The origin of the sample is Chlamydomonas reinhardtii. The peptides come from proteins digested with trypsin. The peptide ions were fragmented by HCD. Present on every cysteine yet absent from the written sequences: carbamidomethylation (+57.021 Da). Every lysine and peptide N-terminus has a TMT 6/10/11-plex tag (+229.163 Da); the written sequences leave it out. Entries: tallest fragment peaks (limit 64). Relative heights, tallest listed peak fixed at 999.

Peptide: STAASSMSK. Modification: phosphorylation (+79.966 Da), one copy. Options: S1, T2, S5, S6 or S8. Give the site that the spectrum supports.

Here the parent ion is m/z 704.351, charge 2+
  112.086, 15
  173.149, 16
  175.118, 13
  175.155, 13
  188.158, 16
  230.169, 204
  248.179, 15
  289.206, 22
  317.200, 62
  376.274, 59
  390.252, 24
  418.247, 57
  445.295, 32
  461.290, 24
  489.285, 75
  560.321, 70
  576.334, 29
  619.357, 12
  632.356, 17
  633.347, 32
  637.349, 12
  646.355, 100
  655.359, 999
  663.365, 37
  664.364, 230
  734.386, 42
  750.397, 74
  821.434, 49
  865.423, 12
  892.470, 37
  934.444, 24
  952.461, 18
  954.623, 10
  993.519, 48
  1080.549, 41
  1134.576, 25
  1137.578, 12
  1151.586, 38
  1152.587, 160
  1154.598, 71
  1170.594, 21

Site assignment: S8 (STAASSMS[Phospho]K). Judged by b6 at 734.386 and b7 at 865.423, the fit is to S8 and not to S6. S8, not S5, is consistent with b6 at 734.386 and b7 at 865.423. Compatible with b2 at 418.247, b3 at 489.285 and b4 at 560.321: S8. Not compatible: T2.

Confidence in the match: confident, 99%
Fragment annotation: {"cleaved tag": 230.169, "a1": 289.206, "b1": 317.200, "y1": 376.274, "a2": 390.252, "b2": 418.247, "y2-H3PO4": 445.295, "a3": 461.290, "b3": 489.285, "b4": 560.321, "y3-H3PO4": 576.334, "p-H3PO4++": 655.359, "y4-H3PO4": 663.365, "b6": 734.386, "y5-H3PO4": 750.397, "y6-H3PO4": 821.434, "b7": 865.423, "y7-H3PO4": 892.470, "b8-H3PO4": 934.444, "y8-H3PO4": 993.519}